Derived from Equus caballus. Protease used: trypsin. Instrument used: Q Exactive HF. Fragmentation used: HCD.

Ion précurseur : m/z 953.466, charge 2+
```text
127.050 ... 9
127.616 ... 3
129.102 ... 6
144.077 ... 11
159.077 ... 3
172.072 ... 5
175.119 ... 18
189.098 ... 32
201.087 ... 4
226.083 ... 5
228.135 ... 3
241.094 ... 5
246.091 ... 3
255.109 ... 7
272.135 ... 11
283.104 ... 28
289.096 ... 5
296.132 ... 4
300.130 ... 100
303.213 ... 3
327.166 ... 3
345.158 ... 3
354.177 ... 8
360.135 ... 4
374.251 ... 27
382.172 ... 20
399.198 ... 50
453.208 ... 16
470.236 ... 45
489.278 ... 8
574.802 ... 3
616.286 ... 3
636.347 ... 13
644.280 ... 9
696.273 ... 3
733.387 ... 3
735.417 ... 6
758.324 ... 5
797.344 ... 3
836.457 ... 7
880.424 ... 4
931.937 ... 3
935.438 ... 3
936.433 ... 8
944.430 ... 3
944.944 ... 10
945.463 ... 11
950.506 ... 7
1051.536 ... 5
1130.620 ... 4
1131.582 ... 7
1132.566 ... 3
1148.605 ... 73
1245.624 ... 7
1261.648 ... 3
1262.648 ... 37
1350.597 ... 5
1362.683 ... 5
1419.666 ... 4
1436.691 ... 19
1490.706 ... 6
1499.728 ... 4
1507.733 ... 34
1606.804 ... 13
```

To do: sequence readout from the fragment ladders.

The precursor m/z of 953.466 at charge 2+ translates to a neutral mass of 1904.917 Da.

y ions read from the C-terminal end; the starting point is water plus a proton (19.018):
y1 175.119: +156.101 = R
y2 303.213: +128.094 = K
y3 374.251: +71.038 = A
y4 489.278: +115.027 = D
y5 636.347: +147.069 = F
y6 735.417: +99.070 = V
y7 836.457: +101.040 = T
y8 950.506: +114.049 = N
y? 1436.691: +486.185 = residues left unassigned
y? 1507.733: +71.042 = A
y? 1606.804: +99.071 = V
Going from the last y ion to the whole peptide (MH+): 299.12 = residues left unassigned

b-ion ladder, read starting at the N-terminus, from a single proton (1.007):
b1 172.072: +171.065 = N with the terminal +57.02
b2 300.130: +128.058 = Q
b3 399.198: +99.068 = V
b4 470.236: +71.038 = A

These steps get as far as (cam)-NQVA(486.185 Da)NTVFDAKR, leaving the gaps open.

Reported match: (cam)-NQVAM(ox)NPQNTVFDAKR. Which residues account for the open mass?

M(ox)NPQ weighs 486.190, for the gap of 486.185.
Whole peptide: calculated 1904.916 Da, measured 1904.917.

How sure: 85%
Peaks accounted for: 300.130: b(2) | 399.198: b(3) | 470.236: b(4) | 1507.733: y(13) | 283.104: b(2)-NH3 | 374.251: y(3) | 382.172: b(3)-NH3 | 1436.691: y(12) | 175.119: y(1) | 453.208: b(4)-NH3 | 636.347: y(5) | 1606.804: y(14) | 272.135: a(2) | 144.077: a(1) | 944.944: prec-NH3++ | 489.278: y(4) | 836.457: y(7) | 950.506: y(8) | 1490.706: y(13)-NH3 | 735.417: y(6) | 172.072: b(1) | 1419.666: y(12)-NH3 | 228.135: internal QV | 303.213: y(2)